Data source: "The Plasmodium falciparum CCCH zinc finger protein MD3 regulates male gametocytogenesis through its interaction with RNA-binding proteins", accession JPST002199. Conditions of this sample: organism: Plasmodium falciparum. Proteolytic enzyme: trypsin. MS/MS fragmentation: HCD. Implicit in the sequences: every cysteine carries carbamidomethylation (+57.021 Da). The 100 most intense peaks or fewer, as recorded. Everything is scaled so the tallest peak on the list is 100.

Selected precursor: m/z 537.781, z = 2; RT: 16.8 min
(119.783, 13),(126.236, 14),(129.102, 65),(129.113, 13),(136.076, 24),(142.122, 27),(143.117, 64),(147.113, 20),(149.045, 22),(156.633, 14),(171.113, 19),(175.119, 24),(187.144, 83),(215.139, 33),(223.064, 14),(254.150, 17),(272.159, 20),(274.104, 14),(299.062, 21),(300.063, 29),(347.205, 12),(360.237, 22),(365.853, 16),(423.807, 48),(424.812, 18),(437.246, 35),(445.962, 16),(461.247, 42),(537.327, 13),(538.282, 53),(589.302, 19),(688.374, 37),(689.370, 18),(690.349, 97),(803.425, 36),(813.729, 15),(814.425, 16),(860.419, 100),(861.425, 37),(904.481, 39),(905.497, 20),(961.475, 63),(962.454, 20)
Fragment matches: 175.119 [y1]; 347.205 [y3]; 461.247 [y4]; 688.374 [y6]; 860.419 [y8]; 961.475 [y9]; 215.139 [b2]; 272.159 [b3]; 254.150 [b3-18]; 187.144 [a2]; 274.104 [int TGD]; 129.113 [imm(R)]; 861.425 [y8+i]
Sequence: ITGDNINTAR (0.99)
Formula: C43H75N15O17
Calculated mass: 1073.5465 Da
Intensity explained: 37%
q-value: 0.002
Neutral mass: 1073.547 Da